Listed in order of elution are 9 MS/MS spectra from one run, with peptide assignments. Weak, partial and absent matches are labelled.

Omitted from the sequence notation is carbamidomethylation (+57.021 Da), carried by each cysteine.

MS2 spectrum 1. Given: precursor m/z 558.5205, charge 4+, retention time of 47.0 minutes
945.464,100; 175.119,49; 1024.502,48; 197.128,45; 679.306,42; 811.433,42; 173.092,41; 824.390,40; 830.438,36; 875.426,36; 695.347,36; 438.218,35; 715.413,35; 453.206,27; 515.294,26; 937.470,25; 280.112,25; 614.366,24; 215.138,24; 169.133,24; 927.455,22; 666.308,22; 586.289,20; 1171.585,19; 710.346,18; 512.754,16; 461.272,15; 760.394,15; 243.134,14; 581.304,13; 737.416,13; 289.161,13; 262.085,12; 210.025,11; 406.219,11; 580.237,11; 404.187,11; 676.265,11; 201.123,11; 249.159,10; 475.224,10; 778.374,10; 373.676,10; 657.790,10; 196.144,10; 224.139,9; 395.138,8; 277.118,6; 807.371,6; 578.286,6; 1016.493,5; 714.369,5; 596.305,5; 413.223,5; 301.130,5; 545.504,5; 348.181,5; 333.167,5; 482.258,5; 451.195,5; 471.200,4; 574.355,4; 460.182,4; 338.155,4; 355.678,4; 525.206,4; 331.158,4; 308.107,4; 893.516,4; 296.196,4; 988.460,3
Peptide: QLKENNATCFSLENKYDR with an M+1 precursor
Reliability: very high, 98%
Peak labels: 175.119 y1; 224.139 b2-H2O; 348.181 y5(2+); 355.678 b6-NH3(2+); 395.138 internal CFS; 404.187 y6-NH3(2+); 453.206 y3; 482.258 b4-NH3; 512.754 y8(2+); 581.304 y4; 586.289 y9(2+); 596.305 b5-NH3; 657.790 y10-NH3(2+); 666.308 y10(2+); 695.347 y5; 710.346 b6-NH3; 807.371 y6-NH3; 824.390 y6; 937.470 y7; 1024.502 y8; 1171.585 y9

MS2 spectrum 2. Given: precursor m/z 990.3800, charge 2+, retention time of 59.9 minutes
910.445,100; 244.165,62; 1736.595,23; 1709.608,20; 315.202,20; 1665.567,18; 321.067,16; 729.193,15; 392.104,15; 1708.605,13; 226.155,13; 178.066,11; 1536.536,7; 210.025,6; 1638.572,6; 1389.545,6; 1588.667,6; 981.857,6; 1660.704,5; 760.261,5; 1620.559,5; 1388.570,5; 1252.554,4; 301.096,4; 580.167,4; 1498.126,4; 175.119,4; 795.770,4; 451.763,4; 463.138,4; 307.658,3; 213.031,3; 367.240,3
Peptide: CCAAEDQAACFTEEAPK with a sodium ion in place of a proton (+21.982 Da) (unlocalised)
Reliability: high, 90%
Peak labels: 226.155 y2-H2O; 244.165 y2; 315.202 y3; 321.067 b2; 392.104 b3; 463.138 b4; 729.193 b6; 981.857 prec-NH3(2+); 1388.570 y12; 1536.536 b13; 1588.667 y14; 1665.567 b14; 1708.605 a15; 1709.608 a15 M+1; 1736.595 b15

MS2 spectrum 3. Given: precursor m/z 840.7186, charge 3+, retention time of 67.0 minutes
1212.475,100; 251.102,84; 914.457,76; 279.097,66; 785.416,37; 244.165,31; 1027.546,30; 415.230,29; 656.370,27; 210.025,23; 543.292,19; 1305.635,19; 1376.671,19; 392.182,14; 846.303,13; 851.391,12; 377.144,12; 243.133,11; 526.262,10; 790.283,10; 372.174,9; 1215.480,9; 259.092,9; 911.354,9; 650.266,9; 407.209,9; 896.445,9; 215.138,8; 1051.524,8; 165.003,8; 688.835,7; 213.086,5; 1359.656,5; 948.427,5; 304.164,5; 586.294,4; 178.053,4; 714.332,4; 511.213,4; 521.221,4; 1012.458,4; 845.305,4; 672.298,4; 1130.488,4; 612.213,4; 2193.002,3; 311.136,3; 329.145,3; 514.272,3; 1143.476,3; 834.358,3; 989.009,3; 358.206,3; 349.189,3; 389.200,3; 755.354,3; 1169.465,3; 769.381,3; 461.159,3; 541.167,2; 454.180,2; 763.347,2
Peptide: MKFSDEEEFPDLSLHNNHMAK with an M+1 precursor
Reliability: high, 90%
Peak labels: 349.189 y3; 389.200 b3-H2O; 407.209 b3; 526.262 y9(2+); 688.835 y12(2+); 714.332 y6; 834.358 y7-NH3; 851.391 y7; 1051.524 y9; 1130.488 y19(2+); 1143.476 b9; 1359.656 y12-NH3; 1376.671 y12

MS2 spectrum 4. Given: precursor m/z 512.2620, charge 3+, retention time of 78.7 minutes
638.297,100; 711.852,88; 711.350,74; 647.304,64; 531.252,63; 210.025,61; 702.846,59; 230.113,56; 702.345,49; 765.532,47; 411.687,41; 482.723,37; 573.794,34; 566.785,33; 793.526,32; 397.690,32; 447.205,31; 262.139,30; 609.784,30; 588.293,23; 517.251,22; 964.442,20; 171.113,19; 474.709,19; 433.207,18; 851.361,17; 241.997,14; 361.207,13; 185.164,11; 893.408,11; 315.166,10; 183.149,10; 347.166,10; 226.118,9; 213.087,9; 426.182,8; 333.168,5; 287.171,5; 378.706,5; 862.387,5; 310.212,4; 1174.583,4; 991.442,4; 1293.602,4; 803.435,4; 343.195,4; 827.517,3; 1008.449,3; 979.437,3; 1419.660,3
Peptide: IGSGLVQEAAPLVDK and a calcium ion in place of two protons (+37.947 Da), position not fixed by the fragments
Reliability: high, 90%
Peak labels: 171.113 b2; 262.139 y2; 287.171 a4; 310.212 internal PLV; 315.166 b4; 343.195 y3-H2O; 361.207 y3; 702.345 y14-H2O(2+); 702.846 y14-NH3(2+); 711.350 y14(2+); 711.852 y14(2+) M+1; 862.387 y8-H2O; 893.408 b9; 964.442 b10; 991.442 y9-NH3; 1174.583 b12

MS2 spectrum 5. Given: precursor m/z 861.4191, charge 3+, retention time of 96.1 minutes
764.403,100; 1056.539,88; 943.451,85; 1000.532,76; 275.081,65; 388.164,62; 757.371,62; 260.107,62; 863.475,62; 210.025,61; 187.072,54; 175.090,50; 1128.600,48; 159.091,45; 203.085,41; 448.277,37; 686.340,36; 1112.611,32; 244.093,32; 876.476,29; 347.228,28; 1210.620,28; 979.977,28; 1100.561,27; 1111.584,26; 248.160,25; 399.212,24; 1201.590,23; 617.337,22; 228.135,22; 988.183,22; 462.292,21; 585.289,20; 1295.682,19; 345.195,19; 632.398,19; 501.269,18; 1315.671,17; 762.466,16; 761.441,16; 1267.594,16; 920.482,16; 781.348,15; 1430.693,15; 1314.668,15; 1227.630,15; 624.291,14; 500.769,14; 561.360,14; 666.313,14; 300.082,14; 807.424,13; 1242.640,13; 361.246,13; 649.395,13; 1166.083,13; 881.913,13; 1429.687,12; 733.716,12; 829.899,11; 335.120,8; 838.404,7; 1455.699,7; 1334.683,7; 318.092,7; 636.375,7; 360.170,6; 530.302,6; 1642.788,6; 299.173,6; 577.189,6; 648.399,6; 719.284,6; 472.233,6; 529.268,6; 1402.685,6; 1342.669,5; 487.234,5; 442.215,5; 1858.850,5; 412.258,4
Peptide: CNLVHSDINVDWQHVFSQNLR with an M+1 precursor
Reliability: high, 95%
Alternative assignments: CNLVHSDIN(deam)VDWQHVFSQNLR (very low, 5%)
The 1 Da shift has two readings: isotope or deamidation.
Peak labels for the first candidate: 159.091 immonium W; 275.081 b2; 360.170 a3; 388.164 b3; 487.234 b4; 500.769 y8(2+); 501.269 y8(2+) M+1; 530.302 y4; 617.337 y5; 624.291 b5; 764.403 y6; 863.475 y7; 1000.532 y8; 1128.600 y9; 1314.668 y10; 1315.671 y10 M+1; 1429.687 y11; 1430.693 y11 M+1; 1642.788 y13

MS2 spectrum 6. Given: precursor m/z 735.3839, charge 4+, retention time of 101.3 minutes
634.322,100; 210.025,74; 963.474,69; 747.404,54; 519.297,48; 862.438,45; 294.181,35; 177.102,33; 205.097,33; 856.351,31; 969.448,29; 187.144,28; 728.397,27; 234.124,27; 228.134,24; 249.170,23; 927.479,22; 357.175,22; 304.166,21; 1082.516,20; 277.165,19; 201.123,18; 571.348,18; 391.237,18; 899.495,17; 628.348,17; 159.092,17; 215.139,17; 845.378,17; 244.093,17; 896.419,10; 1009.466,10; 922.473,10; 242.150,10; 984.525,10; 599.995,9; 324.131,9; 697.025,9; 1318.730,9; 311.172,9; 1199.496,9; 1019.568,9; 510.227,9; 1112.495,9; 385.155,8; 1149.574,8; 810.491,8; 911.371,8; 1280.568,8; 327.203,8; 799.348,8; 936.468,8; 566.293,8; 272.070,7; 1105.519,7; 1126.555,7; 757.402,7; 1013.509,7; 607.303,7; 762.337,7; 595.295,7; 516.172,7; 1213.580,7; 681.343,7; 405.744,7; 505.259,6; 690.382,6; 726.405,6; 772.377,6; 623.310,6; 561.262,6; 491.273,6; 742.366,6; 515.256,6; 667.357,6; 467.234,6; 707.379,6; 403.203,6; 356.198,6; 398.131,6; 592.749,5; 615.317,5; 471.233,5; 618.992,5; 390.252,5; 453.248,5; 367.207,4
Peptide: SADM(ox)QHLGILGPMIHADIGDKVNIVFK with an M+3 precursor
Reliability: low, 60%
Alternative assignments: SADMQH(ox)LGILGPMIHADIGDKVNIVFK with an M+3 precursor (very low, 5%)
Localization is not certain.
Peak labels for the first candidate: 294.181 y2; 561.262 b11-H2O(2+); 728.397 y13(2+); 799.348 b7; 856.351 b8; 927.479 y17(2+); 969.448 b9; 1019.568 y9; 1082.516 b10; 1149.574 b22-H2O(2+); 1318.730 y12

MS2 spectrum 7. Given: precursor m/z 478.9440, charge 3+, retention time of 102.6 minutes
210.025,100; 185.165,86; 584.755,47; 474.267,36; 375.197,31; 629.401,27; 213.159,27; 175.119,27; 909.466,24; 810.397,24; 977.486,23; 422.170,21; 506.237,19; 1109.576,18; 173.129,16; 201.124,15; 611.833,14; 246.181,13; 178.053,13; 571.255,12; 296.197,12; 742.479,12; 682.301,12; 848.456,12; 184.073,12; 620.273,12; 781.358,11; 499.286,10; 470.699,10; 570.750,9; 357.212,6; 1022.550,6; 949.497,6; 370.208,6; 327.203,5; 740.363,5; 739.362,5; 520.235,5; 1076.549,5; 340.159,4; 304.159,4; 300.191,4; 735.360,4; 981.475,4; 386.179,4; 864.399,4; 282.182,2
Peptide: LVLSIVALNDEVK and a sodium ion in place of a proton (+21.982 Da), position not fixed by the fragments
Reliability: high, 90%
Peak labels: 185.165 a2; 213.159 b2; 246.181 y2; 282.182 internal VLS-H2O; 300.191 internal VLS; 357.212 y3-H2O; 611.833 y11(2+); 739.362 y6; 810.397 y7; 909.466 y8; 1022.550 y9; 1109.576 y10

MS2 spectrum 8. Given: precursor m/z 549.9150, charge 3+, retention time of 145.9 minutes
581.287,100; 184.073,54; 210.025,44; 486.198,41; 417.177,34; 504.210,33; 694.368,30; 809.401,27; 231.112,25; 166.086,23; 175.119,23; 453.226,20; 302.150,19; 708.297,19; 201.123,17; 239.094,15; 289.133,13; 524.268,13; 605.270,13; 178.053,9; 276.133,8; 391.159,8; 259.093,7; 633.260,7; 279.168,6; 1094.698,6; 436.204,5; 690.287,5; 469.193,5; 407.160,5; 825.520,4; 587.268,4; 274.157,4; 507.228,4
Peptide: (+26)-FGADSFGMDLGAFMR
Reliability: high, 90%
Peak labels: 175.119 y1; 231.112 b2; 274.157 a3; 276.133 internal GAF; 289.133 y2-NH3; 302.150 b3; 417.177 b4; 436.204 y3-NH3; 453.226 y3; 486.198 b5-H2O; 504.210 b5; 524.268 y4; 581.287 y5; 633.260 b6-H2O; 690.287 b7-H2O; 694.368 y6; 708.297 b7; 809.401 y7

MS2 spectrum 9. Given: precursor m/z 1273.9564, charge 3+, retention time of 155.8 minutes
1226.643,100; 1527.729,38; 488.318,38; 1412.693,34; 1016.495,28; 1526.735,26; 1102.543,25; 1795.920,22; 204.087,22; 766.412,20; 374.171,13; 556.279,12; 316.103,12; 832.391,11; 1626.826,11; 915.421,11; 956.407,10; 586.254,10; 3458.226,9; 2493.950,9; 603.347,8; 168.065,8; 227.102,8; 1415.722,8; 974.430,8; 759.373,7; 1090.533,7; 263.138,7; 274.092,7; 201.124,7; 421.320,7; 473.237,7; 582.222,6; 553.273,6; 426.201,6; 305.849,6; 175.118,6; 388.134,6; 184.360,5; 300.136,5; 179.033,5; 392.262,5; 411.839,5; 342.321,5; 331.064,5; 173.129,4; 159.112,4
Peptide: YVYTATSGMP(ox)DFPEFVTVGLVNGEPISYYDSIIR with an M+3 precursor
Reliability: very low, 35%
Alternative assignments: YVYTATSGMPDFP(ox)EFVTVGLVNGEPISYYDSIIR with an M+3 precursor (very low, 35%); YVYTATSGM(ox)PDFPEFVTVGLVNGEPISYYDSIIR with an M+3 precursor (very low, 15%)
Localization is not certain.
Peak labels for the first candidate: 173.129 internal VT-CO; 175.118 y1; 201.124 internal VT; 227.102 internal PE; 263.138 b2; 374.171 internal FPE; 426.201 b3; 473.237 internal PEFV; 488.318 y4; 603.347 y5; 766.412 y6; 956.407 b9-H2O; 974.430 b9; 1016.495 y8; 1226.643 y10; 1412.693 y12; 1526.735 y13; 1527.729 y13 M+1; 1795.920 y16

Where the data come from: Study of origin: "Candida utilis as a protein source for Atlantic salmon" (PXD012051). organism=Salmo salar. Atlantic salmon were fed a fishmeal control diet or diets with soybean meal and/or Candida utilis yeast to study distal intestine responses and plasma proteome changes. Plasma from four fish per diet (fishmeal, soybean meal, soybean meal plus 200 g/kg C. utilis, fishmeal plus 200 g/kg C. utilis) was sampled after 30 days of feeding and analysed by label-free proteomics. Enzymatic digestion was performed using trypsin. The measurements were made on Q Exactive.